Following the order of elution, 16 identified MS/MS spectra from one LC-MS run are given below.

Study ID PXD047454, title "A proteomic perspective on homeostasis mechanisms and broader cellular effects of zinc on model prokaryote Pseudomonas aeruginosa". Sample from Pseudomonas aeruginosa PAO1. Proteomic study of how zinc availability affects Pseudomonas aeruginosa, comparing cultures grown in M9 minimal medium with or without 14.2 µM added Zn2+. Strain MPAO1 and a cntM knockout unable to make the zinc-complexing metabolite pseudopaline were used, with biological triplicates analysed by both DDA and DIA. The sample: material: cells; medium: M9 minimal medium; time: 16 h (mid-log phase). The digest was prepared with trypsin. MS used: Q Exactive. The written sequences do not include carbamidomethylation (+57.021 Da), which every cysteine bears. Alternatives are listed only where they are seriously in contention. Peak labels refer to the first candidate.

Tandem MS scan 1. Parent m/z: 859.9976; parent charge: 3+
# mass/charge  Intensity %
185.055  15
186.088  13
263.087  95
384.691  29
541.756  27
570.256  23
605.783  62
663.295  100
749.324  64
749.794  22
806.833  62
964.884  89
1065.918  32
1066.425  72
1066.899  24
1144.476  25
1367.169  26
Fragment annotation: {"263.087": "y2", "384.691": "b6++", "541.756": "b9++", "570.256": "b10++", "605.783": "b11++", "663.295": "b12++", "749.324": "b14++", "806.833": "b15++", "964.884": "b18++", "1065.918": "b20++", "186.088": "int. NA", "1066.425": "b20++ 13C"}
Top hit: RERPNDNAEGADGDDNSDSDNADE 0.90

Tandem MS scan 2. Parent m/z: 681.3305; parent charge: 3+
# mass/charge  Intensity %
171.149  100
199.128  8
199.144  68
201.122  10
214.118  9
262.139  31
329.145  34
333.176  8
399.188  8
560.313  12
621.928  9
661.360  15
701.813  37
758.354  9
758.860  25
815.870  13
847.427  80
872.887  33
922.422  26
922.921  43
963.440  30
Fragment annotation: {"262.139": "y2", "333.176": "y3", "963.440": "y11", "701.813": "y16++", "758.354": "y17++", "815.870": "y18++", "872.887": "y19++", "922.422": "y20++", "199.144": "b2", "171.149": "a2", "214.118": "int. VN", "329.145": "int. VND", "922.921": "y20++ 13C"}
Top hit: VVVNDLGGSTHGEGASASAADK 0.90

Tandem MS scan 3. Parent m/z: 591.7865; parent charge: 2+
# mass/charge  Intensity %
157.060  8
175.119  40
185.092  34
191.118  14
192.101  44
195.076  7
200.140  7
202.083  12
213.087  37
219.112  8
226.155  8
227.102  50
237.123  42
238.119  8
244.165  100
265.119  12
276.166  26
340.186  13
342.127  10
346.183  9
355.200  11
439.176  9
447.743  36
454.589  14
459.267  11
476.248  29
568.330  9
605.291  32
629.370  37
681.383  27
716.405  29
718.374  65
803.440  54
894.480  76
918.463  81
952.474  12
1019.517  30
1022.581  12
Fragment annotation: {"175.119": "y1", "346.183": "y3", "459.267": "y4", "629.370": "y6", "716.405": "y7", "803.440": "y8", "918.463": "y9", "1019.517": "y10", "265.119": "b2", "237.123": "a2"}
Top hit: YTDSSGLIGNR 0.90
Probable co-eluting peptide: ETAYLEAETR/2 at m/z 591.79, with y2 276.166, y4 476.248, y5 605.291, y6 718.374, y8 952.474

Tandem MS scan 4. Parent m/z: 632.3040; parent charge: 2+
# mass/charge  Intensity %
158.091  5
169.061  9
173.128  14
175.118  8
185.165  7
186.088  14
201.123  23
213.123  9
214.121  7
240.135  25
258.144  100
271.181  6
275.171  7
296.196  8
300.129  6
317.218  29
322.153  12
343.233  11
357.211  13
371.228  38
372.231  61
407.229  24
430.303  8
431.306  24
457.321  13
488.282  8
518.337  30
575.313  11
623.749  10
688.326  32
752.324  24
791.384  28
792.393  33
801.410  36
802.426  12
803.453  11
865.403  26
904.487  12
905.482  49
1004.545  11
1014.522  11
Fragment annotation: {"175.118": "y1", "322.153": "y2", "752.324": "y6", "865.403": "y7", "186.088": "b2", "300.129": "b4", "688.326": "y6-CH4SO", "801.410": "y7-CH4SO", "1014.522": "y10-CH4SO", "169.061": "b2-NH3", "158.091": "a2"}
Top hit: GQGGVISLDDM[Oxidation]R 0.90

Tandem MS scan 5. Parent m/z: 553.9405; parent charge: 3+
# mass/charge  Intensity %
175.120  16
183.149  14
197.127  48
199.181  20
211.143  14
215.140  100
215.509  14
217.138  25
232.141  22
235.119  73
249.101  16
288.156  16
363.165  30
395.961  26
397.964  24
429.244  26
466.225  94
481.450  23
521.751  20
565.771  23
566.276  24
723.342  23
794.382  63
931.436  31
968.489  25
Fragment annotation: {"175.120": "y1", "232.141": "y2", "723.342": "y6", "794.382": "y7", "931.436": "y8", "466.225": "y8++", "565.771": "y10++", "215.140": "a2", "288.156": "int. LSS", "363.165": "int. QFS", "566.276": "y10++ 13C"}
Top hit: ELSSLAQHAQFSEGR 0.90

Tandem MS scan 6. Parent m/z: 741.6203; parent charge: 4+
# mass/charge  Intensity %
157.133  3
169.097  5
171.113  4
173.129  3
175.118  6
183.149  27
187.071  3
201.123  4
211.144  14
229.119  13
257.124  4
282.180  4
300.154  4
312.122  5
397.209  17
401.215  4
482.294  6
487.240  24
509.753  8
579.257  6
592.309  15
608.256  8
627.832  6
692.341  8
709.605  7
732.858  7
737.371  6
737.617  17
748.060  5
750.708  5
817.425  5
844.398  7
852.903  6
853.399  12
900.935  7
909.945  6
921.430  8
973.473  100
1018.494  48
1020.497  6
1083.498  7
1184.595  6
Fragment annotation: {"175.118": "y1", "579.257": "y5", "692.341": "y6", "921.430": "y8", "1018.494": "y9", "509.753": "y9++", "187.071": "b2", "852.903": "b16++", "973.473": "b18++", "844.398": "b16-NH3++", "900.935": "b17-NH3++", "1184.595": "b22-NH3++", "737.371": "prec-NH3++++", "173.129": "int. LS-CO", "201.123": "int. LS", "257.124": "int. GAQ", "737.617": "prec-NH3++++ 13C", "853.399": "b16++ 13C"}
Top hit: EGAQEAHEAIRPSDVNLKPTQLSGMER 0.90

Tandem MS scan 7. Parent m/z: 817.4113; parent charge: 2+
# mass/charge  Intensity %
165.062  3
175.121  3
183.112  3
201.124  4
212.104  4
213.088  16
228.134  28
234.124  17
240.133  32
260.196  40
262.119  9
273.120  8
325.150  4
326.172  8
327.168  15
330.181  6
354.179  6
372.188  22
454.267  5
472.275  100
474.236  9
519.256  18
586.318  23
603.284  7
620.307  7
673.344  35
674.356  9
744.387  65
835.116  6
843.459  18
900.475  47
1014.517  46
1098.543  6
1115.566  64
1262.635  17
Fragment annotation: {"260.196": "y2", "472.275": "y4", "586.318": "y5", "673.344": "y6", "744.387": "y7", "843.459": "y8", "900.475": "y9", "1014.517": "y10", "1115.566": "y11", "1262.635": "y12", "372.188": "b4", "519.256": "b5", "620.307": "b6", "454.267": "y4-H2O", "1098.543": "y11-NH3", "240.133": "b3-H2O", "354.179": "b4-H2O", "603.284": "b6-NH3", "183.112": "int. SL-H2O", "201.124": "int. SL", "212.104": "int. NP", "213.088": "int. PD", "228.134": "int. LN", "234.124": "int. NF-CO", "262.119": "int. NF", "273.120": "int. TNG", "326.172": "int. PDL"}
Top hit: GSLNFTNGVASNPDLK 0.99

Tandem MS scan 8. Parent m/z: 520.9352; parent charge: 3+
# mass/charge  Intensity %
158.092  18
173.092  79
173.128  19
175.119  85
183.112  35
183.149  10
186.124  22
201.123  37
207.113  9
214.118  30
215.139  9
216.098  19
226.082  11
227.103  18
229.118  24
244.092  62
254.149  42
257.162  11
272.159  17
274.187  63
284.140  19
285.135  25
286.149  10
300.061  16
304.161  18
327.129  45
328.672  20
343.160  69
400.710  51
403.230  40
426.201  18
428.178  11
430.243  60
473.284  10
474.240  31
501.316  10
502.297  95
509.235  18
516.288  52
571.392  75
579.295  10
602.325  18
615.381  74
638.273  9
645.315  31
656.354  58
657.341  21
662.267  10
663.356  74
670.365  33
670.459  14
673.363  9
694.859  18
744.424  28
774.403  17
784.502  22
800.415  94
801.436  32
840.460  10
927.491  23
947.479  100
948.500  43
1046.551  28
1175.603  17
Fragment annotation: {"175.119": "y1", "516.288": "y4", "663.356": "y5", "800.415": "y6", "400.710": "y6++", "947.479": "y7", "474.240": "y7++", "1046.551": "y8", "1175.603": "y9", "645.315": "y10++", "694.859": "y11++", "173.092": "b2", "272.159": "b3", "158.092": "y1-NH3", "286.149": "y2-NH3", "579.295": "y9-H2O++", "254.149": "b3-H2O", "343.160": "int. VNE"}
Top hit: TAVNEVFHFNVQR 0.99
Probable co-eluting peptide: TPGGDVEYEIVEVR/3 at m/z 521.59, with y2 274.187, y3 403.230, b5 428.178, y4 502.297, y5 615.381, y6 744.424

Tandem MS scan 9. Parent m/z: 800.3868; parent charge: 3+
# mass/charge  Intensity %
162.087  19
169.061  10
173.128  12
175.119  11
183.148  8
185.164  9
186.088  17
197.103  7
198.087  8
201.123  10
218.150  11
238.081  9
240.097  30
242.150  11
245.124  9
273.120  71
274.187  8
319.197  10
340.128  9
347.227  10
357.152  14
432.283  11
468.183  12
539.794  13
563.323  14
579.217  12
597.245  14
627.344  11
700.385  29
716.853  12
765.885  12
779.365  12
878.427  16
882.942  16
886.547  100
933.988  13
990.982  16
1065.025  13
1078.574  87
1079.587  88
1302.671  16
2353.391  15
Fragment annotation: {"347.227": "y3", "1078.574": "y9", "539.794": "y9++", "1302.671": "y11", "765.885": "y13++", "882.942": "y15++", "273.120": "b3", "245.124": "a3", "1079.587": "y9 13C"}
Top hit: SGQFNTSFVESHPELTQYSIK 0.90

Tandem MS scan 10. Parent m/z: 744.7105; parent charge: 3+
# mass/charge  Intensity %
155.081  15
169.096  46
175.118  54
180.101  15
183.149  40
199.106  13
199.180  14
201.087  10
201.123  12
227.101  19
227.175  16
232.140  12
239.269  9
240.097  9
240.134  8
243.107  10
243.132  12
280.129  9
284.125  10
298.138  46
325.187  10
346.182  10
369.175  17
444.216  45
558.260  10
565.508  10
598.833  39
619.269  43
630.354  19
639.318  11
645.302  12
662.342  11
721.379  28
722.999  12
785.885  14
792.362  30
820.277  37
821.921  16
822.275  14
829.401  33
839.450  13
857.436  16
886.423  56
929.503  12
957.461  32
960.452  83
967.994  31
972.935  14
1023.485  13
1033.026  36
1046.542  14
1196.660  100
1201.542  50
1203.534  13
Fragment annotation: {"175.118": "y1", "232.140": "y2", "630.354": "y6", "929.503": "y9", "1196.660": "y12", "598.833": "y12++", "839.450": "y17++", "967.994": "y20++", "169.096": "b2", "298.138": "b3", "369.175": "b4", "280.129": "b3-H2O", "558.260": "b12-H2O++", "325.187": "int. PGLG"}
Top hit: APEAADSVASHPGLGLEGLVEGR 0.90

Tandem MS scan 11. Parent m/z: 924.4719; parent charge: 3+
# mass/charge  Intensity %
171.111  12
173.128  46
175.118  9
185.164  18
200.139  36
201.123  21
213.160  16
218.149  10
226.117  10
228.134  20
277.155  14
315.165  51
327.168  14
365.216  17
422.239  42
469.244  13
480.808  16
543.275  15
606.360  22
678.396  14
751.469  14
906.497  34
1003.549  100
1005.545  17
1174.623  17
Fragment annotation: {"218.149": "y2", "365.216": "y3", "422.239": "y4", "606.360": "y6", "906.497": "y9", "1003.549": "y10", "1174.623": "y12", "201.123": "b2", "315.165": "b3", "543.275": "b5", "200.139": "y2-H2O", "173.128": "a2", "171.111": "int. LG", "228.134": "int. NL", "327.168": "int. PTQ"}
Top hit: TVNLDGPPLQAAFDASGNPTQAALGFAK 0.90

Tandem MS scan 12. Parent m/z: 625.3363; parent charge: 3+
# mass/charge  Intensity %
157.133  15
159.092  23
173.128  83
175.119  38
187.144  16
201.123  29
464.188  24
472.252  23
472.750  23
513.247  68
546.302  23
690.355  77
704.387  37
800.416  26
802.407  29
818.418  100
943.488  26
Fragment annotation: {"175.119": "y1", "464.188": "y3", "690.355": "y5", "818.418": "y6", "943.488": "b9", "472.252": "b9++", "800.416": "y6-H2O", "472.750": "b9++ 13C"}
Top hit: RKGSTGENLLQLLECR 0.90

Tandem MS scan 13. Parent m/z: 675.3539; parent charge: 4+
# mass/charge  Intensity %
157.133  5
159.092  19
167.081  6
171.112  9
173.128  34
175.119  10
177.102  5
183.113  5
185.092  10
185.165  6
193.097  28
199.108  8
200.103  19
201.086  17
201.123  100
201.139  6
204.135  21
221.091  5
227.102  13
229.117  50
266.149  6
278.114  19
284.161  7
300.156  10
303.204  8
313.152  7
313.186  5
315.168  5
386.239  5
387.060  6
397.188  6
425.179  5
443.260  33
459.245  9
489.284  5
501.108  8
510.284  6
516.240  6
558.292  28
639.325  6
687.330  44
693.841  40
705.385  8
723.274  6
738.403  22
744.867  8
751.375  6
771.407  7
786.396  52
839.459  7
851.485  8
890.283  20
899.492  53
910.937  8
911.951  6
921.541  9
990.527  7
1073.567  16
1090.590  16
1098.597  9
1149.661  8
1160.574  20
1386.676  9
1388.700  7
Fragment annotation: {"386.239": "y4", "443.260": "y5", "558.292": "y6", "687.330": "y7", "786.396": "y8", "899.492": "y9", "1098.597": "y11", "229.117": "b2", "300.156": "b3", "516.240": "b5", "751.375": "b15++", "201.123": "a2", "167.081": "int. PS-H2O", "171.112": "int. GL", "185.092": "int. PS", "200.103": "int. AQ", "201.086": "int. AE", "313.152": "int. PSGA", "313.186": "int. KPS"}
Top hit: DLAESFGLDKPSGALVAQLVEDGPAAK 0.90

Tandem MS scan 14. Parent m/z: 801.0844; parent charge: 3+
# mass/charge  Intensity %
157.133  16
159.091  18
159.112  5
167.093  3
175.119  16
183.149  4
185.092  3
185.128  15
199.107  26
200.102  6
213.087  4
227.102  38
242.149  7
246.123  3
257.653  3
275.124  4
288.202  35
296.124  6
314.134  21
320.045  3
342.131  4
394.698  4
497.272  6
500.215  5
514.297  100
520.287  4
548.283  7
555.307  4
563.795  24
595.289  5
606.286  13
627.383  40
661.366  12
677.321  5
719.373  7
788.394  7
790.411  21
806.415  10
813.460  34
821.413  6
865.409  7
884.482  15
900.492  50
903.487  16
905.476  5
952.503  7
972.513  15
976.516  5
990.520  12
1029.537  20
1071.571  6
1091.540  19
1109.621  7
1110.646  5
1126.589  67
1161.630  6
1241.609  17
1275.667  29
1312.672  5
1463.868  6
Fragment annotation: {"175.119": "y1", "288.202": "y2", "514.297": "y4", "257.653": "y4++", "627.383": "y5", "813.460": "y6", "900.492": "y7", "1029.537": "y8", "1126.589": "y9", "563.795": "y9++", "1241.609": "y10", "806.415": "y14++", "185.128": "b2", "548.283": "b5", "661.366": "b6", "790.411": "b7", "903.487": "b8", "990.520": "b9", "1275.667": "b12", "497.272": "y4-NH3", "972.513": "b9-H2O", "1071.571": "b10-H2O", "157.133": "a2", "520.287": "a5", "185.092": "int. DP-CO", "199.107": "int. PE-CO", "213.087": "int. DP", "227.102": "int. PE", "296.124": "int. PES-H2O", "314.134": "int. PES", "342.131": "int. DPE", "500.215": "int. PESW", "606.286": "int. PEHLE", "719.373": "int. PEHLEL", "159.091": "W immonium"}
Top hit: IAPEHLELSVADPESWLPEIR 0.99

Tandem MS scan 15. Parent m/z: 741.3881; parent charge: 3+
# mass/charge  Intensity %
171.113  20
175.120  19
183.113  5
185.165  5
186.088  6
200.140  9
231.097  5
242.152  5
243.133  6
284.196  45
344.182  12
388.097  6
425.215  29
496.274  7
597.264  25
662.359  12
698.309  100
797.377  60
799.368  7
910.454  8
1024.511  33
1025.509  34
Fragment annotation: {"175.120": "y1", "425.215": "y3", "597.264": "y5", "698.309": "y6", "797.377": "y7", "910.454": "y8", "1024.511": "y9", "171.113": "b2", "284.196": "b3", "186.088": "int. GQ", "231.097": "int. TE", "243.133": "int. EL", "344.182": "int. TEL", "1025.509": "y9 13C"}
Top hit: GLLVTELMGQGVNLVTGDYSR 0.90

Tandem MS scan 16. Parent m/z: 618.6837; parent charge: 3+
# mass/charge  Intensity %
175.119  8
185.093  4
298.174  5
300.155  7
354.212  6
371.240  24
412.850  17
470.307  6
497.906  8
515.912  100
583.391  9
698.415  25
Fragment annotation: {"175.119": "y1", "371.240": "y3", "470.307": "y4", "583.391": "y5", "698.415": "y6", "354.212": "y3-NH3", "185.093": "b2-H2O", "298.174": "b3-H2O", "300.155": "int. LAD"}
Top hit: TTLADIPLSMLDLVPVR 0.90